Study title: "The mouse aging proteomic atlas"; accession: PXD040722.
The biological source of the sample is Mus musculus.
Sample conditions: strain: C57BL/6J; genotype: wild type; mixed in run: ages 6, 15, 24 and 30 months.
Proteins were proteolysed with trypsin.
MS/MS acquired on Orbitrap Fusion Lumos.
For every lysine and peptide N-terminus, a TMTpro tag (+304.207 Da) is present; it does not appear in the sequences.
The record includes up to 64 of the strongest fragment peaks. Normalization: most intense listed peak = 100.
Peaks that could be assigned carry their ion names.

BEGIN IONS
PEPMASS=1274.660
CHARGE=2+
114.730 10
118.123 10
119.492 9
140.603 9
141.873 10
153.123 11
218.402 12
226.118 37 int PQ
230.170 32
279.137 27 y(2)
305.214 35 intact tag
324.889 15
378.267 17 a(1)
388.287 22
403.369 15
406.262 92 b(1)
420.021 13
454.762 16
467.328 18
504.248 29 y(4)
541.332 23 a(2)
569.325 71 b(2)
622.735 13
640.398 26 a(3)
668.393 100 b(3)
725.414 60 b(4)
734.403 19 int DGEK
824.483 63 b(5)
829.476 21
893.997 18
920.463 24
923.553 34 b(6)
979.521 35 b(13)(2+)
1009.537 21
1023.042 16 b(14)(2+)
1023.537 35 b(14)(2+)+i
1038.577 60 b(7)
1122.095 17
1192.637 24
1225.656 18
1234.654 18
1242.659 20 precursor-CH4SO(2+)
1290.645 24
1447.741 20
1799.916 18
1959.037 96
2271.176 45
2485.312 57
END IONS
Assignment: TYVGVVDGEKEGDSPQLM[Oxidation], 0.80; or TYVGVVDGEKEGDSP[Oxidation]QLM, 0.20
Taxon: Mus musculus